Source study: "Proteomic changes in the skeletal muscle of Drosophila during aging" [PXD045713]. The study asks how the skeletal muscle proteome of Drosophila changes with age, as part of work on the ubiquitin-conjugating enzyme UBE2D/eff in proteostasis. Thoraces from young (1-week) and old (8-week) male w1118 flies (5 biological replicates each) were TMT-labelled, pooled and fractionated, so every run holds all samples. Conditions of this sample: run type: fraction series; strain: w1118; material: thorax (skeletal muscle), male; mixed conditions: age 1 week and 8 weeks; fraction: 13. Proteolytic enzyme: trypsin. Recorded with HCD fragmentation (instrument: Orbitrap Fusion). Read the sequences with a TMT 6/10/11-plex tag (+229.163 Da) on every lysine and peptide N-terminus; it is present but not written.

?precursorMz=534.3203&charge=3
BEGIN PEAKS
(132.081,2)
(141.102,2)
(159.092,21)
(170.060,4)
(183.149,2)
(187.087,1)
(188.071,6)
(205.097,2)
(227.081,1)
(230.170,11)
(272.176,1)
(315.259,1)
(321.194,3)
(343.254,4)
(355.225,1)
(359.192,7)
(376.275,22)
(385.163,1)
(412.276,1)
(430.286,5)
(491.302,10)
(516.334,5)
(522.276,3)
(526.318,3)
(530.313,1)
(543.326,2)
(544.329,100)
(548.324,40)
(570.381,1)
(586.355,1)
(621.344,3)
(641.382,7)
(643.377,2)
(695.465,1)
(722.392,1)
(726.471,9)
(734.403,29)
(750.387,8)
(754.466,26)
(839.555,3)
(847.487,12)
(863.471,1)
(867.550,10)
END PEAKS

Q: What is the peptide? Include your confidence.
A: LSNPLLWGDK (confidence 0.99)

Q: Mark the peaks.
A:
imm(W) 159.092
cleaved tag 230.170
a1 315.259
b1 343.254
y4-NH3²⁺ 359.192
y1 376.275
b2-H2O 412.276
b2 430.286
y2 491.302
a3 516.334
b3-H2O 526.318
y3-H2O 530.313
b3 544.329
y3 548.324
y9-NH3²⁺ 621.344
b4 641.382
a5 726.471
y4 734.403
b5 754.466
a6 839.555
y5 847.487
b6 867.550

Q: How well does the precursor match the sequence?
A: theoretical_mz=534.3203; error=0.0 ppm.

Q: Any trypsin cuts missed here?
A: Missed sites: 0.

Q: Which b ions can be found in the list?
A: b1, b2, b3, b4, b5 and b6.

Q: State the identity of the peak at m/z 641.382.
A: Peak at m/z 641.382, assigned b4: the first 4 residues (LSNP), charge 1+.